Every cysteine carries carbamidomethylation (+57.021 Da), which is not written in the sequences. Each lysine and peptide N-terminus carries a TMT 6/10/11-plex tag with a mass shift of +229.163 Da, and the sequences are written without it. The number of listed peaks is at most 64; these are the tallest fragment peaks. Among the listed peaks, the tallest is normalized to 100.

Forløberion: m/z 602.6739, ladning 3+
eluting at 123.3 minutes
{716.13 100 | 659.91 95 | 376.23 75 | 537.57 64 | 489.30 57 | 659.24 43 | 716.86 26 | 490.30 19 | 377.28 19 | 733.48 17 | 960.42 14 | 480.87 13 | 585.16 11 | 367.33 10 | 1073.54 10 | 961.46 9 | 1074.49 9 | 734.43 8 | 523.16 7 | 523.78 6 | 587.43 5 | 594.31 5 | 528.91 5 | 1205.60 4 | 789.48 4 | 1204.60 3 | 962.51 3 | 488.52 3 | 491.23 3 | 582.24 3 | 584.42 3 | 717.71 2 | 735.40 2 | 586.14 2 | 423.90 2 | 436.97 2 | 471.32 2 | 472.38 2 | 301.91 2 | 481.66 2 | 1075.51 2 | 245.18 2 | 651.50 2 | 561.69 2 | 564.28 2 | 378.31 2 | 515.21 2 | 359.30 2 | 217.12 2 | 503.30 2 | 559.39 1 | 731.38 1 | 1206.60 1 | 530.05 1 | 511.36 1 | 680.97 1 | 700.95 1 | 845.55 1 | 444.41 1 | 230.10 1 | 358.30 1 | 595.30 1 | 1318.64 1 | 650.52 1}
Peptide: QDLM(+15.99)IEDNLLK, 98%
Precursor error: -0.6 ppm
Bonds covered: 6 of 10
Protein: Coiled-coil domain-containing protein 39 (CCDC39, Q9UFE4)
Location: 555-565
Organism: Homo sapiens
Order taken from the database: Q1-M4, D7-N8
Annotated peaks: 245.18 -> y2++, 301.91 -> y3++, 367.33 -> b4++, 376.23 -> y1, 377.28 -> y1 iso1, 423.90 -> b5++, 471.32 -> y2-H2O, 480.87 -> y6++, 488.52 -> b6++, 489.30 -> y2, 490.30 -> y2 iso1, 537.57 -> y7++, 584.42 -> y3-H2O, 659.24 -> b9++, 733.48 -> b4, 734.43 -> b4 iso1, 960.42 -> y6, 961.46 -> y6 iso1, 1073.54 -> y7, 1204.60 -> b8

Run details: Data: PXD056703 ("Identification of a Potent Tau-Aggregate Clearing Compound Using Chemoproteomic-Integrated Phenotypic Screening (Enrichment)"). The origin of the sample is Homo sapiens. Experimental condition: strain: SH-SY5Y; material: cell lysate; extract: streptavidin enrichment of probe-labelled proteins. Digestion of the proteins employed trypsin. The peptide ions were fragmented by CID; the mass spectrometer was Orbitrap Fusion Lumos. Fragment m/z values are accurate only to about 0.5.